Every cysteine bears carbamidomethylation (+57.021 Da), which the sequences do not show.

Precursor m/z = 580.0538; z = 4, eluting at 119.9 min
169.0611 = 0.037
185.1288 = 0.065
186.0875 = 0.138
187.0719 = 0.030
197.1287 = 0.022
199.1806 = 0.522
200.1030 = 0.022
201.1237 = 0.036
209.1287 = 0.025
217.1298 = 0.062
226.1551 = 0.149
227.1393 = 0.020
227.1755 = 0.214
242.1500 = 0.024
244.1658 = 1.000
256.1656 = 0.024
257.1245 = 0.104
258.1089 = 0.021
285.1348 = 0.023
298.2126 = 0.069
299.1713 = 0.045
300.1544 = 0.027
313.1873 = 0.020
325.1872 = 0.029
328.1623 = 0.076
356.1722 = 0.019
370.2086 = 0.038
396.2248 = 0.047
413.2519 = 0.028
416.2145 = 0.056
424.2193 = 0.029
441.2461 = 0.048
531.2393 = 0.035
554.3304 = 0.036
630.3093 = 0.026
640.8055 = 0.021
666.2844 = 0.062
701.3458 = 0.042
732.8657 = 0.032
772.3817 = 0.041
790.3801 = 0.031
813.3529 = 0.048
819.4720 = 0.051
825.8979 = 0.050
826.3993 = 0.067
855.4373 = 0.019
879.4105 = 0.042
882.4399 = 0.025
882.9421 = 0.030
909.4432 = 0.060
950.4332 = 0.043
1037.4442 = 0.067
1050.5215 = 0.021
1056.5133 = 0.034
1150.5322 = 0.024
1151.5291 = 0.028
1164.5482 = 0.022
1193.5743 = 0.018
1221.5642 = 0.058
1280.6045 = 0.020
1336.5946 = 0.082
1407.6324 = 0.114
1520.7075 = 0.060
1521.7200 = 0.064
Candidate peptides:
* LLAAGQLADALSHFHAAVDGDPK (high, 99%)
Mods: none | Molecular formula: C103H161N29O32 | Calculated monoisotopic mass: 2316.1862 Da | Intensity explained: 75% | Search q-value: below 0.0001 | Protein match: DnaJ homolog subfamily C member 3 (dnajc3a, A0A8P4KNF2) | Residues: 52-74 | Protein's organism: Dicentrarchus labrax | Observed mass: 2316.186 Da
Fragment ions: 185.13 LA internal, 186.09 GQ internal, 187.07 AD internal, 199.18 a2, 200.10 AAG internal, 201.12 LS internal, 226.16 y2-H2O, 227.14 y2-NH3, 227.18 b2, 242.15 QL internal, 244.17 y2, 256.17 LAA internal, 257.12 AGQ internal, 258.11 ADA internal, 285.13 HF internal, 298.21 b3, 299.17 GQL internal, 300.15 LAD internal, 313.19 QLA internal, 328.16 AAGQ internal, 356.17 FHA internal, 370.21 AGQL internal, 416.21 y4, 531.24 y5, 554.33 b6, 630.31 y6, 640.81 y12++, 701.35 y7, 732.87 y14++, 772.38 y8, 790.38 y15++, 825.90 y16++, 826.40 y16++ M+1, 882.44 y17++, 882.94 y17++ M+1, 909.44 y9, 1056.51 y10, 1193.57 y11, 1280.60 y12

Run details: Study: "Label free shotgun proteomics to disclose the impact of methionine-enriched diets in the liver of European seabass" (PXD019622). The sample was prepared from Dicentrarchus labrax. Sample details: material: liver; time: 85 days of feeding. The peptides come from proteins digested with trypsin. The peptides were measured on Q Exactive.